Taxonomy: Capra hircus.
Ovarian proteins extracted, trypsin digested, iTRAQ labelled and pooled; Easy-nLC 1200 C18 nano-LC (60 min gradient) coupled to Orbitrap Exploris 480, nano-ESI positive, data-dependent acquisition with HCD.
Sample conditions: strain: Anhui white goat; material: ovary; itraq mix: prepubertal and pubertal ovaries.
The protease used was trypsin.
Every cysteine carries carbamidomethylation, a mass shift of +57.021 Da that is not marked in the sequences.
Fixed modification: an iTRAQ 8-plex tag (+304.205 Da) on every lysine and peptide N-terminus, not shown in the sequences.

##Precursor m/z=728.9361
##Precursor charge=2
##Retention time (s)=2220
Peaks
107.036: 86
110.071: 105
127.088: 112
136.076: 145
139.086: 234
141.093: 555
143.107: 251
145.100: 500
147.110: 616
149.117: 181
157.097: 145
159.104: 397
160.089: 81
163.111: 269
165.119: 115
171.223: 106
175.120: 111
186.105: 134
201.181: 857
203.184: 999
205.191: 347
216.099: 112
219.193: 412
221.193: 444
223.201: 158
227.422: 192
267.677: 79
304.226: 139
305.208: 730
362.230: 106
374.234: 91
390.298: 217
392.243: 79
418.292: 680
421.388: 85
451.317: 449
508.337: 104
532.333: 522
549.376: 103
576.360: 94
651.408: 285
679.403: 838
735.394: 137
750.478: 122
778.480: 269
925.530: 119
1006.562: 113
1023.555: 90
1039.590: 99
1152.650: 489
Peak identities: cleaved tag 305.208, a1 390.298, b1 418.292, y1 451.317, b2 532.333, a3 651.408, b3 679.403, a4 750.478, b4 778.480, y6 925.530, b7 1006.562, y7 1039.590
Ranking:
- INFVGGNK - 95%
Modified residues: only the fixed ones
Chemical formula: C52[13C]14H109N17[15N]2O17
Calculated monoisotopic mass: 1455.8659 Da
Error: -5.7 ppm
Intensity explained: 32%
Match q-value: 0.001
Observed mass: 1455.858 Da
Residues the ladder does not order: G5-N7